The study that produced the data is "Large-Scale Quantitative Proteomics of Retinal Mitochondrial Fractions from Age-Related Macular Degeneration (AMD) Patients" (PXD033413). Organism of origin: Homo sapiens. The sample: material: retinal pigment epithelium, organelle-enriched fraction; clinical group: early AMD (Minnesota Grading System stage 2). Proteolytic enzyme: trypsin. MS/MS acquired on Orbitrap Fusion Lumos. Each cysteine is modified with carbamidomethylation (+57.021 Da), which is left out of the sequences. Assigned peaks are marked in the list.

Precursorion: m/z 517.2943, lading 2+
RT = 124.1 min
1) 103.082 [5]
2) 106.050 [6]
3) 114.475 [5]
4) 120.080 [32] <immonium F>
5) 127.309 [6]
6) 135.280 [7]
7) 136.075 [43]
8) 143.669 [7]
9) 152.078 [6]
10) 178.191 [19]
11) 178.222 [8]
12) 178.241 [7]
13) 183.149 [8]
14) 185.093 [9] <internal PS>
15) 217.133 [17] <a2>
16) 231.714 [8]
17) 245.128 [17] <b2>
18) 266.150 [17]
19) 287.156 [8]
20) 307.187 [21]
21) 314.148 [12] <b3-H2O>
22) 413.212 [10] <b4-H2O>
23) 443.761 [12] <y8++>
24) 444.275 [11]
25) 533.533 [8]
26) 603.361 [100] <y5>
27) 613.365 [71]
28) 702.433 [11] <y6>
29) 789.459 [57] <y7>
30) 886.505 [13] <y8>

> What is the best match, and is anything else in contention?
1. FPSVPLFAR (very strong, 99%)